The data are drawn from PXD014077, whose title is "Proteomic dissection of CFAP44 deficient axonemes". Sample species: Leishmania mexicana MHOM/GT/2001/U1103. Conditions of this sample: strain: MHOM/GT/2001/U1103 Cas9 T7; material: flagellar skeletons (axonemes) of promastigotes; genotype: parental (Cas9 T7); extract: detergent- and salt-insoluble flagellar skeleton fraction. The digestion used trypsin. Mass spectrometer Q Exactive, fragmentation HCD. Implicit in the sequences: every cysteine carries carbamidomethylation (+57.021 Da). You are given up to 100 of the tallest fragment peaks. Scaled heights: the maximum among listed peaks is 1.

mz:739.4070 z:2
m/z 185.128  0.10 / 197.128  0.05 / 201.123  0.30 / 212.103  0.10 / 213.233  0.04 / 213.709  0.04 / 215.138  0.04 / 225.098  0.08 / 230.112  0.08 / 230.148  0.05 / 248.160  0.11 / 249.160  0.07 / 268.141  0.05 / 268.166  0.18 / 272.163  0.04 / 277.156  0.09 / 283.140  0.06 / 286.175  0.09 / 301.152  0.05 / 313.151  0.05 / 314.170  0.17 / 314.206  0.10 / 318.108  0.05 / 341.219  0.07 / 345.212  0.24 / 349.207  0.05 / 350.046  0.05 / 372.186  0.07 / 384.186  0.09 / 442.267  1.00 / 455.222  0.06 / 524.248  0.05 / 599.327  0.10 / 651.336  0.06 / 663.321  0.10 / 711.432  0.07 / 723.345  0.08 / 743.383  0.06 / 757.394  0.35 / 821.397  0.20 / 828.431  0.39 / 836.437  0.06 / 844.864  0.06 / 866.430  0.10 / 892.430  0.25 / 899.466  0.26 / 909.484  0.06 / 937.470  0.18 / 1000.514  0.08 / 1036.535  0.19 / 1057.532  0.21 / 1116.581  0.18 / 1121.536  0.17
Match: SLLAQSHEAVPPTK 99%
Formula: C65H108N18O21
Calculated monoisotopic mass: 1476.7936 Da
Error: +3.9 ppm
Explained intensity: 38%
Backbone bonds with an ion: 7 of 13
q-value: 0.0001
Species: Leishmania mexicana
Measured neutral mass: 1476.799 Da
Order taken from the database: S1-L2, A4-E8, T13-K14
Peak identities: 442.267 y4, 201.123 b2, 345.212 y3, 1036.535 b10, 268.166 internal-AVP, 1116.581 b11-NH3, 937.470 b9, 248.160 y2, 314.206 b3, 866.430 b8, 230.148 y2-H2O